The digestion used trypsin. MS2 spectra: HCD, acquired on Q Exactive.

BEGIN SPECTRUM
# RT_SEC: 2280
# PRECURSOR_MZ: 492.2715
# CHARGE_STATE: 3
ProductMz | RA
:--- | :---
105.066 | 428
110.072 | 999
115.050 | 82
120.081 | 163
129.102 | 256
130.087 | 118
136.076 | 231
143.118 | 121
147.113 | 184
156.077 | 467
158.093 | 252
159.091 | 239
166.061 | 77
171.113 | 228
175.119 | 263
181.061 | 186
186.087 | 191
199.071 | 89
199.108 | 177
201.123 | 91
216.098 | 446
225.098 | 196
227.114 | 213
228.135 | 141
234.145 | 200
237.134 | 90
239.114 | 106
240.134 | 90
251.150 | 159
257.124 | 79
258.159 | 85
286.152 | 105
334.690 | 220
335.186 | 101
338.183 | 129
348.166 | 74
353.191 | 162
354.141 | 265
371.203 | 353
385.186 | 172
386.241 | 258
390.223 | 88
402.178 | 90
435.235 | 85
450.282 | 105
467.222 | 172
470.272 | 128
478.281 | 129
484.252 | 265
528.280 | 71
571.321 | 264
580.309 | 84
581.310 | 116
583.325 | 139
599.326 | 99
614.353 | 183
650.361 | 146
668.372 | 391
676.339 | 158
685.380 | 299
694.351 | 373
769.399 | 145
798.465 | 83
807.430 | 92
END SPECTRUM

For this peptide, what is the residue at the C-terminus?
Lysine, written K.

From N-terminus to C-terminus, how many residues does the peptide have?
It contains 14 residues.

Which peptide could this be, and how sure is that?
GGLLHTDLPTVHSK (0.99)

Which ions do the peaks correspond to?
147.113 y1 +K
234.145 y2 +S
371.203 y3 +H
470.272 y4 +V
571.321 y5 +T
668.372 y6 +P
334.690 y6++
115.050 b2 +GG
228.135 b3 +L
478.281 b5 +LH
694.351 b7 +TD
807.430 b8 +L
129.102 y1-H2O
130.087 y1-NH3
353.191 y3-H2O
650.361 y6-H2O
676.339 b7-H2O
450.282 a5
338.183 internal TVH
354.141 internal HTD
435.235 internal PTVH
467.222 internal LHTD
110.072 Imm-H

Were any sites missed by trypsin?
Missed sites: 0.